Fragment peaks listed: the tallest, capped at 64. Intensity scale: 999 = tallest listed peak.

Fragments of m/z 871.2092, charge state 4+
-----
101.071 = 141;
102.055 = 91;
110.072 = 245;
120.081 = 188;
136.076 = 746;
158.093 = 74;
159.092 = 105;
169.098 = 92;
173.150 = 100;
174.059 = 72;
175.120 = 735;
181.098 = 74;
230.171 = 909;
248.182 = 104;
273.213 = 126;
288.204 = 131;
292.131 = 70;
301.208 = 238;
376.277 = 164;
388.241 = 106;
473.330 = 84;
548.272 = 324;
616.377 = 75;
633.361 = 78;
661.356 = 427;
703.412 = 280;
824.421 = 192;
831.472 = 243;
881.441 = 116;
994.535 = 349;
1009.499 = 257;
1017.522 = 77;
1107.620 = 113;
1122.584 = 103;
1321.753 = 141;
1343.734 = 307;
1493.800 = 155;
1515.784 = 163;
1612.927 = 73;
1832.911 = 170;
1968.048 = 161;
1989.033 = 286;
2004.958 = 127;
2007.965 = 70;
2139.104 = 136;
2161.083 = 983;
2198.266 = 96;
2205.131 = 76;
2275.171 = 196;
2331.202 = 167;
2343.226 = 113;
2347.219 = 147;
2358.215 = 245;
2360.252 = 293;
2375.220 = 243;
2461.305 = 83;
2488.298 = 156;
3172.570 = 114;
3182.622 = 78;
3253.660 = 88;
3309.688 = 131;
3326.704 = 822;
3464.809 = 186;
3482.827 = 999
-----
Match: (+229.16)-ASC(+57.02)LYGQLPK(+229.16)FQDGDLTLYQSNTILR + a sodium ion in place of a proton (+21.982 Da) (site open)
ID confidence: 0.90
Protein: Glutathione S-transferase P (GSTP1, P09211)
Protein positions: 46-71
Protein's organism: Homo sapiens
Observed mass: 3480.808 Da
Peak assignments: 101.071 -> imm(Q) | 120.081 -> imm(F) | 136.076 -> imm(Y) | 158.093 -> y1-17 | 175.120 -> y1 | 230.171 -> cleaved tag | 273.213 -> a1 | 288.204 -> y2 | 292.131 -> int(YQ) | 301.208 -> b1 | 388.241 -> b2 | 548.272 -> b3 | 616.377 -> y5 | 633.361 -> a4 | 661.356 -> b4 | 703.412 -> y6 | 824.421 -> b5 | 831.472 -> y7 | 881.441 -> b6 | 994.535 -> y8 | 1009.499 -> b7 | 1107.620 -> y9 | 1122.584 -> b8 | 1321.753 -> y11 | 1493.800 -> y13 | 1989.033 -> b13 | 2161.083 -> b15 | 2343.226 -> y18-17 | 2347.219 -> a17 | 2360.252 -> y18 | 2375.220 -> b17 | 2488.298 -> b18

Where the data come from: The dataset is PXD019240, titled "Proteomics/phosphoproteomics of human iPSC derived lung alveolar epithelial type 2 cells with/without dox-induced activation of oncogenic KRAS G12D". Taxonomy: Homo sapiens. Sample conditions: strain: iPSC line with NKX2-1 GFP and SFTPC tdTomato reporters; material: iPSC-derived alveolar epithelial type 2 cells; genotype: doxycycline-inducible KRAS G12D in AAVS1; extract: whole proteome; tmt mix: doxycycline vs vehicle. Proteolysis: trypsin. Tandem mass spectra were obtained on Q Exactive HF-X. Fragment peaks have been charge-reduced to 1+ wherever their charge could be determined.